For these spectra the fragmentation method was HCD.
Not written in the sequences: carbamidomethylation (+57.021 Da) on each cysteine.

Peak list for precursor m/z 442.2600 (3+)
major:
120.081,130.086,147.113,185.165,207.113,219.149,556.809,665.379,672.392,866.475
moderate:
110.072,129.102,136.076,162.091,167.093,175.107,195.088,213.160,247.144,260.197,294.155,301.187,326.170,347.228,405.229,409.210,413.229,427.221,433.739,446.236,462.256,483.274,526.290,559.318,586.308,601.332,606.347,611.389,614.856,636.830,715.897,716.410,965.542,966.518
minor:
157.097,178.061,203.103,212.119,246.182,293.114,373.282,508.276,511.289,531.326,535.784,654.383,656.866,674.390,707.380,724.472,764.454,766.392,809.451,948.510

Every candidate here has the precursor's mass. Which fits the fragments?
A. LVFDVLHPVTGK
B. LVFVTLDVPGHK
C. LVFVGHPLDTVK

C, namely LVFVGHPLDTVK. How many b and y ions does each candidate match? 6 for A, 8 for B and 14 for C.

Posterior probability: 0.99
Ion assignments: a2 185.165; imm F 120.081; y6 672.392; int(VF-28) 219.149; y1-17 130.086; y1 147.113; y10^2+ 556.809; y8 866.475; imm H 110.072; int(GH) 195.088; b2 213.160; y1-18 129.102; int(GH-28) 167.093; y9^2+ 483.274; y8^2+ 433.739; int(VF) 247.144; y7^2+ 405.229; int(VGH) 294.155; y3 347.228; int(PLD) 326.170; y11^2+ 606.347; int(PLDTV) 526.290; int(PLDT) 427.221; y4 462.256; y9 965.542; int(VG) 157.097; y6-18 654.383; y2 246.182; y9-17 948.510; y7 809.451